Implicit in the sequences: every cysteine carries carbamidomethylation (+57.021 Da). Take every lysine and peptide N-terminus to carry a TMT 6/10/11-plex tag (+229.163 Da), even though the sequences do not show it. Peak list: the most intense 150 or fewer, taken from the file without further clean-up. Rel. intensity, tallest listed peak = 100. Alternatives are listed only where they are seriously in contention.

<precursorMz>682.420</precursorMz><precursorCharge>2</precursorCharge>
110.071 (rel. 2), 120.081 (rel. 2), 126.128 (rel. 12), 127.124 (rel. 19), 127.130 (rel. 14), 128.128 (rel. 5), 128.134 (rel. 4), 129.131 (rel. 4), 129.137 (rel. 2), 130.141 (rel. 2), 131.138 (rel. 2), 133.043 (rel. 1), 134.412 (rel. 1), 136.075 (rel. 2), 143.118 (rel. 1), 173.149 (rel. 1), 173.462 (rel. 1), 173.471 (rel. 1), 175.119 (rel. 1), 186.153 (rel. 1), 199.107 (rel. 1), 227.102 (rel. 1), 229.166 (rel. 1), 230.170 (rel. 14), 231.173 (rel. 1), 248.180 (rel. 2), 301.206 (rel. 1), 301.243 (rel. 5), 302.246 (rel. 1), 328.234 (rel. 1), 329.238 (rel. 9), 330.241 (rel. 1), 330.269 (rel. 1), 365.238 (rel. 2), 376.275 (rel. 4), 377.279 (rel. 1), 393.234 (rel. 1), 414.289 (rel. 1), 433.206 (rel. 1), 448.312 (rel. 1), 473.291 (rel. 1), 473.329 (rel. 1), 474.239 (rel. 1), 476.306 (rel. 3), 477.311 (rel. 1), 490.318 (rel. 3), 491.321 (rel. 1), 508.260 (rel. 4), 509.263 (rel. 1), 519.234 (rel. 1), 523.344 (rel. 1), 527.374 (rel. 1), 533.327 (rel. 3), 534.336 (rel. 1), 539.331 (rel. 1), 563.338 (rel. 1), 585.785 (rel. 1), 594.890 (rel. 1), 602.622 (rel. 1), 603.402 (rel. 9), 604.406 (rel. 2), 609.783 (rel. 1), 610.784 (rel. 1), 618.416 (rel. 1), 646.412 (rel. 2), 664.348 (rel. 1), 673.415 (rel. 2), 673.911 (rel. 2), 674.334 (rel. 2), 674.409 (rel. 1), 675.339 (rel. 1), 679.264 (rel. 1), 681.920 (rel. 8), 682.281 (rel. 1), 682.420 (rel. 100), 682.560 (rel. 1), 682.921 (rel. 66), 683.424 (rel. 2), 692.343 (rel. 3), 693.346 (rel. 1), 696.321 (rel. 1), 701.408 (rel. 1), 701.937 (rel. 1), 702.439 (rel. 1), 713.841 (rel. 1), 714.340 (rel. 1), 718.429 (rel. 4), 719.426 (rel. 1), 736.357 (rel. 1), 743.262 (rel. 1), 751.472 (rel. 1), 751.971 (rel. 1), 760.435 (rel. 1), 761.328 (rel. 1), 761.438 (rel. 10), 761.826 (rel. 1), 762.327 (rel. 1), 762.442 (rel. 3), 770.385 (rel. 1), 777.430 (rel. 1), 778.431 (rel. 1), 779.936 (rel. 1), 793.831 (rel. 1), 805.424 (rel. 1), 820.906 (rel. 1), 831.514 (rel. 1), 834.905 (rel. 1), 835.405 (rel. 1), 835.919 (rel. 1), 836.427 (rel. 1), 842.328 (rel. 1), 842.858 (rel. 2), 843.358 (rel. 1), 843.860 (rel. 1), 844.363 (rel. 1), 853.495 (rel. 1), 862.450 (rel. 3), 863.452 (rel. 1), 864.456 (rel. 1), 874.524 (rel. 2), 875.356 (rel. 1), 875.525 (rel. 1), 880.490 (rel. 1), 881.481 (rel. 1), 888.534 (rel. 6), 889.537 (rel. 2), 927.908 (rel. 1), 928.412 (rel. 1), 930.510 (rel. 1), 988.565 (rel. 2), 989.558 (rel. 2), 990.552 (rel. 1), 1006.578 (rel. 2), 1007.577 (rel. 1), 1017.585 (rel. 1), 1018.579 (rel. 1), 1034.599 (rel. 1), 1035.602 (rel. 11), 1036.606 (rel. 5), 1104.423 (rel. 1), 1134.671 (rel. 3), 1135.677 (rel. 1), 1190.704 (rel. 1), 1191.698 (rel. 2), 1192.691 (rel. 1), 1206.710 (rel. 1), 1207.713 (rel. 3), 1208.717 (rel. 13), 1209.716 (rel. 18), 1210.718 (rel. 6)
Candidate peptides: {"VFGLDLNK": "confident, 99%"}
PTMs: only the fixed ones; Matched intensity: 73%; Backbone bonds with an ion: 7 of 7; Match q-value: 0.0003; From protein: Reverse transcriptase domain-containing protein (CTHT_0008870, G0S062); Protein's organism: Chaetomium thermophilum; Order taken from the database: none
Identified fragments:
682.420  prec 2+
682.921  prec 2+ isotope
127.124  reporter
230.170  whole tag
127.130  reporter
126.128  reporter
1035.602  y7
761.438  b5
603.402  y3
329.238  b1
888.534  y6
301.243  a1
128.128  reporter
1036.606  y7 isotope
376.275  y1
718.429  y4
128.134  reporter
129.131  reporter
490.318  y2
476.306  b2
762.442  b5 isotope
533.327  b3
683.424  prec 2+ 2nd isotope
646.412  b4
673.911  prec-NH3 2+
129.137  reporter
874.524  b6
120.081  imm(F)
604.406  y3 isotope
988.565  b7
889.537  y6 isotope
131.138  reporter
130.141  reporter
673.415  prec-H2O 2+
674.409  prec-NH3 2+ isotope
831.514  y5
618.416  a4
448.312  a2
330.241  b1 isotope
231.173  whole tag isotope
719.426  y4 isotope
875.525  b6 isotope
1018.579  y7-NH3
477.311  b2 isotope
377.279  y1 isotope
473.291  y2-NH3
302.246  a1 isotope
491.321  y2 isotope
433.206  int. FGLD
701.408  y4-NH3
1017.585  y7-H2O

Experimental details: Source species: Thermochaetoides thermophila. Sample details: strain: CGMCC 3.17990; material: mycelium; medium: CCM medium; time: 3 days growth; temperature: 30, 50 and 55 °C mixed in one TMT set; fraction: 1. Protease: trypsin. Instrument = Q Exactive Plus; fragmentation = HCD.